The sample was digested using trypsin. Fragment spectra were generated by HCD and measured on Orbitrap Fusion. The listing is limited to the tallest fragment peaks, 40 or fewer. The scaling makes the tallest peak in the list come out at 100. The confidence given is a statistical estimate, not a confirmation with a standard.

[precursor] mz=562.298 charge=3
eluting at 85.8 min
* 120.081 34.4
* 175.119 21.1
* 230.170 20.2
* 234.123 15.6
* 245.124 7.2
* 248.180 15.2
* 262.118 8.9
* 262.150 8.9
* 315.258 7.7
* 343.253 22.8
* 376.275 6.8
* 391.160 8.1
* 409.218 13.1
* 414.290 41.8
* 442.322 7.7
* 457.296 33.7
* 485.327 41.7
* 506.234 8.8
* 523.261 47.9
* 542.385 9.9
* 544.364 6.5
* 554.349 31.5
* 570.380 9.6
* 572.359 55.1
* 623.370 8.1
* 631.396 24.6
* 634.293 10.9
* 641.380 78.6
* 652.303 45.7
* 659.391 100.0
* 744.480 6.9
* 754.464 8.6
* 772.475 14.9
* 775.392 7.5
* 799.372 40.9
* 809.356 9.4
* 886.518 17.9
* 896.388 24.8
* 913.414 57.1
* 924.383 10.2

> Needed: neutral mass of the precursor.
From (m/z − 1.00728) × 3 we get 1683.872 Da.

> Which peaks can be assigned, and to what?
{"175.119": "y1 +R", "262.150": "y2 +S", "409.218": "y3 +F", "523.261": "y4 +N", "652.303": "y5 +E", "799.372": "y6 +F", "913.414": "y7 +N", "343.253": "b1 +(+229.16)-L", "414.290": "b2 +A", "485.327": "b3 +A", "572.359": "b4 +S", "659.391": "b5 +S", "772.475": "b6 +I", "886.518": "b7 +N", "245.124": "y2-17", "506.234": "y4-17", "634.293": "y5-18", "896.388": "y7-17", "554.349": "b4-18", "641.380": "b5-18", "754.464": "b6-18", "315.258": "a1", "544.364": "a4", "631.396": "a5", "744.480": "a6", "234.123": "internal NF-28", "262.118": "internal NF", "391.160": "internal NFE", "120.081": "imm(F)", "230.170": "intact tag"}

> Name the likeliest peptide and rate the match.
(+229.16)-LAASSINFENFSR [0.99]

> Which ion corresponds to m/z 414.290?
You are looking at b2 at m/z 414.290, which corresponds to the first 2 residues (LA), charge 1+.

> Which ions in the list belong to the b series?
b1, b2, b3, b4, b5, b6 and b7.

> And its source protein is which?
Limpet, isoform K (Lmpt, Q7KUQ6), residues 1426 to 1438.